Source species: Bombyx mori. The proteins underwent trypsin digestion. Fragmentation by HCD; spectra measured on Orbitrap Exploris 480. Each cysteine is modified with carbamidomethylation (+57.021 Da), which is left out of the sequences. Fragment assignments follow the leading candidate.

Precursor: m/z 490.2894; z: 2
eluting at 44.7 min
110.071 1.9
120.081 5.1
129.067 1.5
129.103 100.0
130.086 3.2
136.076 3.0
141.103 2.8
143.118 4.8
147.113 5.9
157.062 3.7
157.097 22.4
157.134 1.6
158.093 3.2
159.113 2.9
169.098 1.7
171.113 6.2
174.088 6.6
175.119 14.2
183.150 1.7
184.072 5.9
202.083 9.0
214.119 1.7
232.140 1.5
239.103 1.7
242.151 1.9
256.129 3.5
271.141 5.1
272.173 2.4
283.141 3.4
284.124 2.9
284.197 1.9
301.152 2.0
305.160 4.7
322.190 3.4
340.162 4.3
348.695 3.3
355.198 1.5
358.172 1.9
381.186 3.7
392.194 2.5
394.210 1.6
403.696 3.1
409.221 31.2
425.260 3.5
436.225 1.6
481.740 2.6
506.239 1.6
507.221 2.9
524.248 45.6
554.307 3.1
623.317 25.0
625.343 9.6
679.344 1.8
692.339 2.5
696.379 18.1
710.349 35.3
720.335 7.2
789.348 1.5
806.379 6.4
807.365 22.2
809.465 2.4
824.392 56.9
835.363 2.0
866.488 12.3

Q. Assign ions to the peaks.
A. imm. H at 110.071, a2 at 143.118, y1-NH3 at 158.093, b2 at 171.113, y1 at 175.119, b3 at 284.197, y6(2+) at 348.695, y3 at 425.260, y4 at 554.307, y5 at 625.343, y6 at 696.379, y7 at 809.465, y8 at 866.488

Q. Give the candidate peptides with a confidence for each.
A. IGIAAEHIR
How sure: firm

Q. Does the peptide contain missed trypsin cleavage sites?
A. None present.